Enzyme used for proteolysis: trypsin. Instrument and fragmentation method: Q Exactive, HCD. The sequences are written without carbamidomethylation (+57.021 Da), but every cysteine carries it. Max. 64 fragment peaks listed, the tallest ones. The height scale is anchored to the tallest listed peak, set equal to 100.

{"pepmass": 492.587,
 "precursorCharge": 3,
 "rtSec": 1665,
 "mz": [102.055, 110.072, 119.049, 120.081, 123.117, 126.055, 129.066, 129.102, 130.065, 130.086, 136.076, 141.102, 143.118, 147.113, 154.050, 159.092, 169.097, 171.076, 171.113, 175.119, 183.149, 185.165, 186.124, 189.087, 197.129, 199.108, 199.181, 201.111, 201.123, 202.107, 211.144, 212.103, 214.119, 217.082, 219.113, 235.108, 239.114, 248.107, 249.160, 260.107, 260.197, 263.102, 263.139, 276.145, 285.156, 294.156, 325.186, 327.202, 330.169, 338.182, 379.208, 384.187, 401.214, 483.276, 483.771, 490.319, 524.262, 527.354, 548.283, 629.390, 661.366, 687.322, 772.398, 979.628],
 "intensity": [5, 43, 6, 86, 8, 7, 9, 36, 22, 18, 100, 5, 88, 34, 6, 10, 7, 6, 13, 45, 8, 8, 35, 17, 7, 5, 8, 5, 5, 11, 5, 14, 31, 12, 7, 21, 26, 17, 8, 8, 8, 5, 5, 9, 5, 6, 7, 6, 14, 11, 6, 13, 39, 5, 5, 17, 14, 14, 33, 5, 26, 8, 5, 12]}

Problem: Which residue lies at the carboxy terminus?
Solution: Arginine, symbol R.

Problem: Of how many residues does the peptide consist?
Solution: Number of residues: 11.

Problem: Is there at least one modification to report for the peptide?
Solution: No, there is none to report.

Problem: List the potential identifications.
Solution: HTVWYQIFPER - secure

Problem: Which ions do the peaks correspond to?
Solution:
mz,ion
102.055,Imm-E
110.072,Imm-H
120.081,Imm-F
136.076,Imm-Y
159.092,Imm-W
175.119,y1
201.111,y3++
201.123,TV internal
239.114,b2
338.182,b3
384.187,y3-NH3
401.214,y3
524.262,b4
548.283,y4
661.366,y5
687.322,b5
772.398,y6-NH3

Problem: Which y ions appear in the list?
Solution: y1, y3, y4 and y5.

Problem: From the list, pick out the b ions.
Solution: b2, b3, b4 and b5.

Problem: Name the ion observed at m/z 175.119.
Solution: The ion at m/z 175.119 is y1, corresponding to the last residue (R), charge 1+.